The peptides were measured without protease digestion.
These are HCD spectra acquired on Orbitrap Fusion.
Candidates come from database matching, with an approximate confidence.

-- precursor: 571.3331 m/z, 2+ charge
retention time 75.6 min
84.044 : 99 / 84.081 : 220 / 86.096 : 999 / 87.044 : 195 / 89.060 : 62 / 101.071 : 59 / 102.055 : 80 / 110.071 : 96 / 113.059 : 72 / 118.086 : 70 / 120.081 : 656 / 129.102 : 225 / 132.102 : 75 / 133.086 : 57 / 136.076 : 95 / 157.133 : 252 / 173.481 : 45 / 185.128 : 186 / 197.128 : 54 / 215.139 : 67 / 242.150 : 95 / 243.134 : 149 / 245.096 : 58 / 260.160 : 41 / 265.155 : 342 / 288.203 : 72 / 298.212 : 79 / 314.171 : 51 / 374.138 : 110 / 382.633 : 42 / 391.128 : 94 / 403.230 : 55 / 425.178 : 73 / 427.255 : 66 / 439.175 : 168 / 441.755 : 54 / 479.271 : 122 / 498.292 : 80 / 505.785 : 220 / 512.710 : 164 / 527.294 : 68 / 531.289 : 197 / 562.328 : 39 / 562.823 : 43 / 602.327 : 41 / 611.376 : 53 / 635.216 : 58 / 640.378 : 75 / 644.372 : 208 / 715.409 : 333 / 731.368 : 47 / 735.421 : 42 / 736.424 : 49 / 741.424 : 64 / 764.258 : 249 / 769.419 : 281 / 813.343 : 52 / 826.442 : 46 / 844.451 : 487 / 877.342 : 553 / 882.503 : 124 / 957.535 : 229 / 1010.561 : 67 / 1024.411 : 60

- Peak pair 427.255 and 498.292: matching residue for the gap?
  Difference 71.037, in line with alanine (A) (residue mass 71.037).

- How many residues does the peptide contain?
  Peptide length = 10 residues.

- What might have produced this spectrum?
  1. ALIEAIQDRL (0.99)

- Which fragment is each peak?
  132.102 y1
288.203 y2
403.230 y3
531.289 y4
644.372 y5
715.409 y6
844.451 y7
957.535 y8
479.271 y8 2+
185.128 b2
298.212 b3
427.255 b4
498.292 b5
611.376 b6
1010.561 b9
505.785 b9 2+
826.442 y7-H2O
157.133 a2
562.328 prec-H2O 2+
562.823 prec-NH3 2+
215.139 int. IE-CO
242.150 int. IQ
243.134 int. IE
314.171 int. IEA
84.044 imm. E-H2O
86.096 imm. L/I
101.071 imm. Q
102.055 imm. E